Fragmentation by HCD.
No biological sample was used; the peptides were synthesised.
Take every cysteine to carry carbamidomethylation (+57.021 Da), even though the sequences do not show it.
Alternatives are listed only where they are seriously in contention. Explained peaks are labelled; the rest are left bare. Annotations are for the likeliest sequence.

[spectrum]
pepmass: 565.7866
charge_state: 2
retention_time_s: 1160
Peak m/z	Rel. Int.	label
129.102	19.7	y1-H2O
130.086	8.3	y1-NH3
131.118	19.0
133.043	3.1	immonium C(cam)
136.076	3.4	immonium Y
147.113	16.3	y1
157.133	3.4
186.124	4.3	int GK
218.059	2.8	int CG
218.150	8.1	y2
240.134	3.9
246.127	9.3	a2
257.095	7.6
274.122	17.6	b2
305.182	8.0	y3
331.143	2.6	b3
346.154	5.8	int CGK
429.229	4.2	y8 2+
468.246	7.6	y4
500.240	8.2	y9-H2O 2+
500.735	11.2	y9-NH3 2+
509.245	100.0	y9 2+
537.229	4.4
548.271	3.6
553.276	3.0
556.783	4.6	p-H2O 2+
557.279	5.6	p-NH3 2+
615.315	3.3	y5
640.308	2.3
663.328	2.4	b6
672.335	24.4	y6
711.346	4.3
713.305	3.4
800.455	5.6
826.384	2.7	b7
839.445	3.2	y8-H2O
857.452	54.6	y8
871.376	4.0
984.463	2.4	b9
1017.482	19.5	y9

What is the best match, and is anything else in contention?
1. ICGKGFYSAK (0.99)

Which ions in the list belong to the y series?
y1, y2, y3, y4, y5, y6, y8 and y9.

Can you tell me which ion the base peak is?
It is y9 2+ at m/z 509.245: the last 9 residues (CGKGFYSAK), charge 2+.